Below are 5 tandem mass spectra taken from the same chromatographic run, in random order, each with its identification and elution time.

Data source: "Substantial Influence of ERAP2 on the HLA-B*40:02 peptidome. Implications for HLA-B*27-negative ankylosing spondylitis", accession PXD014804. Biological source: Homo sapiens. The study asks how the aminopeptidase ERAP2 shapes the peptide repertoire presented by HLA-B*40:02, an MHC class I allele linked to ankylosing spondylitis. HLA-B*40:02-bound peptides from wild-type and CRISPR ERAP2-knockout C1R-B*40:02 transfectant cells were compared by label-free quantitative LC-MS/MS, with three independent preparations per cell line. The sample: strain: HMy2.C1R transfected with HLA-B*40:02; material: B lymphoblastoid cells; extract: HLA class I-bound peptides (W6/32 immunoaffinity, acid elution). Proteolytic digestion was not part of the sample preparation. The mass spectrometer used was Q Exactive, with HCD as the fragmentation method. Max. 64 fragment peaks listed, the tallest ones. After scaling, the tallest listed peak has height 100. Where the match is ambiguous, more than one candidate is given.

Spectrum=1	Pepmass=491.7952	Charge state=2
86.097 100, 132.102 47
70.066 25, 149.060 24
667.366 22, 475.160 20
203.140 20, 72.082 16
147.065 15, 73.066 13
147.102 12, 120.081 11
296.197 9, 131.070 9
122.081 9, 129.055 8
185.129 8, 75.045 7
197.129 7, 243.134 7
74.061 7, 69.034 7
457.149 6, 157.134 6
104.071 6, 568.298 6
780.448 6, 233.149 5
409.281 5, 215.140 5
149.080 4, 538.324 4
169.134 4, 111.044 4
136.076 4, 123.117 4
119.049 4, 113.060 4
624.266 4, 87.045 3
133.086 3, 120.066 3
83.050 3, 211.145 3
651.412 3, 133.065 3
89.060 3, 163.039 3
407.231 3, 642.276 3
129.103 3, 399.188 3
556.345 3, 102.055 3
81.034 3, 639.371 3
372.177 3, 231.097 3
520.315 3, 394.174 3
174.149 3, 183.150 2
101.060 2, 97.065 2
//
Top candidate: LEEPVVLAL (0.99)
Ions assigned:
ion	m/z
y1	132.102
y2	203.140
b2	243.134
b3	372.177
b5	568.298
b6	667.366
b7	780.448
y2-H2O	185.129
a2	215.140
a6	639.371
internal PV-CO	169.134
internal PV	197.129
internal PVV	296.197
internal PVVL	409.281
imm P	70.066
imm V	72.082
imm L/I	86.097
imm E	102.055
Retention time: 99.3 min

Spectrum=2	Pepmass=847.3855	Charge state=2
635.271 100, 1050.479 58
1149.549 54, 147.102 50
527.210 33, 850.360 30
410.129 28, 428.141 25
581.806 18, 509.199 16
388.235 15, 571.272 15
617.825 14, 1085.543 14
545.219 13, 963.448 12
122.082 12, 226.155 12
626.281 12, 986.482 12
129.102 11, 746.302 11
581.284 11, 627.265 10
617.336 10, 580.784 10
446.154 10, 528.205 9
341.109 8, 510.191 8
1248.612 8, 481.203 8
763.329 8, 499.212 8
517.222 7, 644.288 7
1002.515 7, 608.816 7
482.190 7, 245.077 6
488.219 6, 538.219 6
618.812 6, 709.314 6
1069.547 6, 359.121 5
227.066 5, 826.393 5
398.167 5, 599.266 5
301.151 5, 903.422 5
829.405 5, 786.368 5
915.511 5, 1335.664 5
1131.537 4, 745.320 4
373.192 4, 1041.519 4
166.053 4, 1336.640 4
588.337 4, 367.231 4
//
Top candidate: EDNSVVSLSQPKM[Oxidation]DE (0.99)
Ions assigned:
ion	m/z
y3	410.129
y4	538.219
y5	635.271
y6	763.329
y7	850.360
y8	963.448
y9	1050.479
y10	1149.549
y11	1248.612
b2	245.077
b3	359.121
b4	446.154
b5	545.219
b6	644.288
y5-CH4SO	571.272
y6-H2O	745.320
y6-NH3	746.302
y7-CH4SO	786.368
y9-CH4SO	986.482
y10-CH4SO	1085.543
y10-H2O	1131.537
b2-H2O	227.066
b3-H2O	341.109
b4-H2O	428.141
b5-H2O	527.210
b6-H2O	626.281
b6-NH3	627.265
b8-H2O	826.393
a5	517.222
internal PK	226.155
internal NSV	301.151
internal PKM[Oxidation]	373.192
internal PKM[Oxidation]D	488.219
Retention time: 50.6 min

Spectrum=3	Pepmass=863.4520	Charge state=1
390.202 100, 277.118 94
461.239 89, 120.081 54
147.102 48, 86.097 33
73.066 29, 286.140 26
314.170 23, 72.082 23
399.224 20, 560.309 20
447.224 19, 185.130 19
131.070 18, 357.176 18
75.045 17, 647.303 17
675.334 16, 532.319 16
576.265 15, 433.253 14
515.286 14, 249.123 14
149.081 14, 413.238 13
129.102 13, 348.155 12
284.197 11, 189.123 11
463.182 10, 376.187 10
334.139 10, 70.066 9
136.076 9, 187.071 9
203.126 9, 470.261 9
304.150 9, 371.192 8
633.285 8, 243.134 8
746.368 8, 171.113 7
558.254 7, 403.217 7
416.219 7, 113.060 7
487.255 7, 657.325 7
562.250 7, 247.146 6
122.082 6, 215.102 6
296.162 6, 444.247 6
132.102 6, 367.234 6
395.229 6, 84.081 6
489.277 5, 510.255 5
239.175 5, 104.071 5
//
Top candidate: FELAVDAV (0.99)
Ions assigned:
ion	m/z
y2	189.123
y3	304.150
y4	403.217
b2	277.118
b3	390.202
b4	461.239
b5	560.309
b6	675.334
b7	746.368
y2-H2O	171.113
y3-H2O	286.140
b6-H2O	657.325
a2	249.123
internal LA	185.130
internal DA	187.071
internal VD	215.102
internal EL	243.134
internal LAV	284.197
internal ELA-H2O	296.162
internal ELA	314.170
internal AVDA	357.176
internal LAVD	399.224
internal ELAV	413.238
imm V	72.082
imm L/I	86.097
imm F	120.081
Retention time: 86.2 min

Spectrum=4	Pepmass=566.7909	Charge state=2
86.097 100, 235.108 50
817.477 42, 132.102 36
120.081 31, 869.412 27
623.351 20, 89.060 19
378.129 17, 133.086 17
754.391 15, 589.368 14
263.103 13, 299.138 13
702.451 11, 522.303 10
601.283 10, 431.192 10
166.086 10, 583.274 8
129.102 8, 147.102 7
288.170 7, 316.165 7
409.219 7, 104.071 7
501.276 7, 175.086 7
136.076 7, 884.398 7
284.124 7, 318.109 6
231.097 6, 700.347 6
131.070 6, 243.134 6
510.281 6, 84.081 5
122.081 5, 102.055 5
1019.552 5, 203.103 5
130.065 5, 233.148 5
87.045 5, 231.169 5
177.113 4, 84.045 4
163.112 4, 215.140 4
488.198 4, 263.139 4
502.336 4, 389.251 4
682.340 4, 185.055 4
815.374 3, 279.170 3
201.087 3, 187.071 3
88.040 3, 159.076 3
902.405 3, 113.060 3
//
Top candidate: TEGAELVDSVL (0.99)
Ions assigned:
ion	m/z
y1	132.102
y2	231.169
b2	231.097
b5	488.198
b6	601.283
b7	700.347
b8	815.374
b9	902.405
b6-H2O	583.274
b7-H2O	682.340
b9-H2O	884.398
a2	203.103
imm E-H2O	84.045
imm L/I	86.097
imm D	88.040
imm E	102.055
Retention time: 90.1 min

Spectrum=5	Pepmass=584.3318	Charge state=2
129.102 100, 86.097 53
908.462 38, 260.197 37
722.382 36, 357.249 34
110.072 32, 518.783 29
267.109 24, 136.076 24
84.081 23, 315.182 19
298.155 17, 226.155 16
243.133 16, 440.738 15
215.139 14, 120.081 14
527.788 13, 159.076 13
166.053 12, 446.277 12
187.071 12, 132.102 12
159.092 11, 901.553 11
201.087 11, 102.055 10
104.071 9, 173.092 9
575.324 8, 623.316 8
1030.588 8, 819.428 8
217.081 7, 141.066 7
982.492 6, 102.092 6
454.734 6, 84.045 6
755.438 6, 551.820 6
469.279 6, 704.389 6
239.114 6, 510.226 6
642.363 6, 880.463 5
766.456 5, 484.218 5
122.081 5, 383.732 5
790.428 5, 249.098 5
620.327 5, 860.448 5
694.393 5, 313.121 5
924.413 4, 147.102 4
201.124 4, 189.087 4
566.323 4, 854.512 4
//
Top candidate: HEKDLVWKL (0.99)
Ions assigned:
ion	m/z
y1	132.102
y2	260.197
y3	446.277
y7	901.553
y8	1030.588
b2	267.109
b4	510.226
b5	623.316
b6	722.382
b7	908.462
b7++	454.734
b8++	518.783
y6-H2O	755.438
b2-H2O	249.098
a2	239.114
a7	880.463
precursor-H2O++	575.324
imm E-H2O	84.045
imm K-NH3	84.081
imm L/I	86.097
imm E	102.055
imm H	110.072
imm W	159.092
Retention time: 61.9 min